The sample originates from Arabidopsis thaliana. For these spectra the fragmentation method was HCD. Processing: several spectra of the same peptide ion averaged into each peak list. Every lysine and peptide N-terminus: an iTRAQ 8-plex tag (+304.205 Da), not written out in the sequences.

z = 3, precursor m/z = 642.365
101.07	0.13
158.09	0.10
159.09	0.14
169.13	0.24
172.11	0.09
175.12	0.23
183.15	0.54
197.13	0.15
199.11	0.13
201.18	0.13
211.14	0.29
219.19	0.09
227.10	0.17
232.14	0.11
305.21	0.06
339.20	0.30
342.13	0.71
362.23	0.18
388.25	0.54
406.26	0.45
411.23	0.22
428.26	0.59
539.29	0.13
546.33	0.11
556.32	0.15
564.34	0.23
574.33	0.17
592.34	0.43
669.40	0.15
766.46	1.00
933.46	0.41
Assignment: TWPEDILPLQPVGR (very high)
Calculated mass: 1924.0725 Da | Explained intensity: 86% | Bonds covered: 9 of 13 | Protein: Catalase-2 (CAT2, P25819) | Taxon: Arabidopsis thaliana
Peak labels: 101.07 -> imm Q, 158.09 -> y1-NH3, 159.09 -> imm W, 169.13 -> PV-CO internal, 175.12 -> y1, 183.15 -> LP-CO internal, 197.13 -> PV internal, 199.11 -> PE-CO internal, 211.14 -> LP internal, 227.10 -> PE internal, 232.14 -> y2, 305.21 -> whole tag, 339.20 -> PLQ internal, 342.13 -> PED internal, 406.26 -> b1, 411.23 -> y4-NH3, 428.26 -> y4, 539.29 -> y5-NH3, 556.32 -> y5, 564.34 -> a2, 574.33 -> b2-H2O, 592.34 -> b2, 669.40 -> y6, 766.46 -> y7, 933.46 -> b5